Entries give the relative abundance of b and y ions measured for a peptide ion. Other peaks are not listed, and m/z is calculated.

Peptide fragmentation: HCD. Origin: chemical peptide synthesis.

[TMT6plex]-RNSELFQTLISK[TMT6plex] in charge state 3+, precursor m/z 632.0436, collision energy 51
193.639	5	b1++
250.661	5	b2++
294.177	12	b3++
358.698	94	b4++
376.276	41	y1
386.271	14	b1
415.240	24	b5++
463.308	100	y2
488.774	14	b6++
500.314	5	b2
552.804	13	b7++
576.392	35	y3
587.346	9	b3
689.476	5	y4
716.389	65	b4
790.524	3	y5
829.473	25	b5
976.541	13	b6
1104.600	3	b7

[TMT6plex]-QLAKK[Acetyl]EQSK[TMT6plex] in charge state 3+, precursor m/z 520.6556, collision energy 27
335.726	9	b4++
376.276	43	y1
445.761	17	y5++
463.308	99	y2
485.300	23	b6++
549.329	12	b7++
591.366	100	y3
670.445	66	b4
720.409	55	y4
890.514	10	y5

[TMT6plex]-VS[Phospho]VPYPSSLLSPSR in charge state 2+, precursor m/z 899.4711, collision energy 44
175.119	65	y1
262.151	6	y2
329.239	100	b1
359.204	48	y3
446.236	30	y4
496.237	11	b2
559.320	20	y5
595.305	6	b3
672.404	14	y6
759.436	14	y7
846.468	7	y8
855.422	16	b5
943.521	40	y9
1106.584	11	y10
1203.637	88	y11
1302.705	16	y12

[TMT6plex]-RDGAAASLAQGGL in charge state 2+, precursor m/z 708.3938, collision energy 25
132.102	4	y1
189.123	4	y2
246.145	5	y3
374.203	15	y4
386.271	8	b1
445.241	10	y5
486.277	11	b8++
501.298	100	b2
521.796	23	b9++
558.320	4	b3
585.825	76	b10++
614.336	41	b11++
642.847	47	b12++
645.357	4	y7
700.394	28	b5
771.431	6	b6
858.463	3	b7
915.489	41	y11
971.547	8	b8
1042.584	14	b9
1170.643	4	b10

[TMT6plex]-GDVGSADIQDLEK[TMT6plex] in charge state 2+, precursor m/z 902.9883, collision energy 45
287.192	13	b1
376.276	25	y1
402.219	100	b2
501.287	14	b3
505.318	9	y2
558.308	17	b4
618.402	11	y3
645.341	16	b5
716.378	8	b6
733.429	5	y4
831.405	53	b7
861.488	2	y5
944.489	3	b8
974.572	1	y6
1072.547	2	b9
1187.574	5	b10

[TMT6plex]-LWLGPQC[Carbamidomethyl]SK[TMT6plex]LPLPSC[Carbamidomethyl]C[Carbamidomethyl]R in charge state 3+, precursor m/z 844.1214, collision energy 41
175.119	18	y1
335.150	4	y2
343.254	75	b1
495.180	6	y3
529.334	63	b2
582.212	5	y4
642.418	33	b3
679.265	64	y5
699.439	37	b4
723.892	4	y10++
764.939	30	b9++
792.349	6	y6
803.907	7	y11++
821.481	19	b10++
889.402	100	y7
916.463	15	y13++
924.550	7	b6
926.550	7	b12++
944.973	20	y14++
1001.515	17	y15++
1002.486	24	y8
1094.555	8	y16++
1171.613	6	b8
1359.744	6	y9
1528.871	38	b9
1888.939	4	y14

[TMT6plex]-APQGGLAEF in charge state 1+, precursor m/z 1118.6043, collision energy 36
166.086	1	y1
295.129	2	y2
301.207	100	b1
398.260	11	b2
526.319	30	b3
583.340	18	b4
640.362	51	b5
721.352	1	y7
753.446	39	b6
818.404	22	y8
824.483	24	b7
953.525	16	b8

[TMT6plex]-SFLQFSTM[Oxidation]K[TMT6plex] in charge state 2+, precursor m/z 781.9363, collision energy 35
317.202	86	b1
376.276	57	y1
464.271	100	b2
577.355	86	b3
705.413	93	b4
711.391	14	y4
852.482	36	b5
858.459	7	y5
939.514	21	b6
1040.561	7	b7

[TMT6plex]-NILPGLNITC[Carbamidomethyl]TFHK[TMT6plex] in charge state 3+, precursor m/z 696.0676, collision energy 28
257.171	32	y2++
330.705	17	y3++
344.213	8	b1
376.276	57	y1
381.229	13	y4++
457.297	18	b2
461.244	25	y5++
511.768	34	y6++
513.335	76	y2
568.310	11	y7++
570.381	100	b3
625.332	13	y8++
660.403	47	y3
710.384	2	y10++
724.456	20	b5
758.911	37	y11++
761.451	27	y4
815.453	8	y12++
837.540	25	b6
855.964	14	b13++
921.481	25	y5
951.582	40	b7
1022.529	32	y6
1064.667	11	b8
1135.613	2	y7
1165.714	6	b9
1249.656	2	y8
1325.745	2	b10
1426.793	3	b11
1516.814	3	y11
1573.861	3	b12

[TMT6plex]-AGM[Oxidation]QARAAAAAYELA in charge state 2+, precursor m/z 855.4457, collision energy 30
203.139	10	y2
301.207	8	b1
332.182	2	y3
358.229	2	b2
466.253	1	b7++
495.245	2	y4
501.771	2	b8++
537.290	4	b9++
572.808	9	b10++
608.327	16	b11++
633.323	1	b4
689.859	20	b12++
754.380	100	b13++
810.922	47	b14++
1006.532	1	y10
1077.569	1	y11
1144.609	2	b10
1205.627	2	y12
1215.647	3	b11
1378.710	2	b12
1409.684	1	y14
1507.752	2	b13